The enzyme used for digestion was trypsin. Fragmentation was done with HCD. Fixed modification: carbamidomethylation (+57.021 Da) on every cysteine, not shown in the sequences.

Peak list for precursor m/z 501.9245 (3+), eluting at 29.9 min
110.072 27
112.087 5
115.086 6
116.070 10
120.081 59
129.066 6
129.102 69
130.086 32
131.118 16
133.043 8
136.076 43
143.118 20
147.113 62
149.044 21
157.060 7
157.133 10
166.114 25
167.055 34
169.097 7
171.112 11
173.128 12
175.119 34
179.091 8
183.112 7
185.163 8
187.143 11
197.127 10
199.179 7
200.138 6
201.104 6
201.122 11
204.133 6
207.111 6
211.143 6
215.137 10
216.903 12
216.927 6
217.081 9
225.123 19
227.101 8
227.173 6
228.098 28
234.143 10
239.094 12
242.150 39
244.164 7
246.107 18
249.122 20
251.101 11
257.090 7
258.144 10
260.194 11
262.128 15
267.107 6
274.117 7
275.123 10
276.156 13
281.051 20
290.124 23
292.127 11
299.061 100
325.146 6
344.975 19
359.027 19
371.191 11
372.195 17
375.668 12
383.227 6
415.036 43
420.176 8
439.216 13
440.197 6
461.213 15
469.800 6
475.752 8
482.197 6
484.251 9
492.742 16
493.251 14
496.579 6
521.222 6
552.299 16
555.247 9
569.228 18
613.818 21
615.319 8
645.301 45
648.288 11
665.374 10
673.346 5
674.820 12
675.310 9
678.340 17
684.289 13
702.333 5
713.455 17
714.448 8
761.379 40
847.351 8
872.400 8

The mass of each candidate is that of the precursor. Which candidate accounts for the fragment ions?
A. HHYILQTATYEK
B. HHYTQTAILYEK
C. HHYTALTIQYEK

B
Matched fragment ions of the b and y series: 5 for A, 7 for B and 5 for C.

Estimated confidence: 99%
Annotation:
- 147.113: y1
- 276.156: y2
- 439.216: y3
- 552.299: y4
- 665.374: y5
- 615.319: y10++
- 275.123: b2
- 129.102: y1-H2O
- 130.086: y1-NH3
- 258.144: y2-H2O
- 420.176: b3-H2O
- 521.222: b4-H2O
- 325.146: b5-H2O++
- 375.668: b6-H2O++
- 110.072: immonium H
- 136.076: immonium Y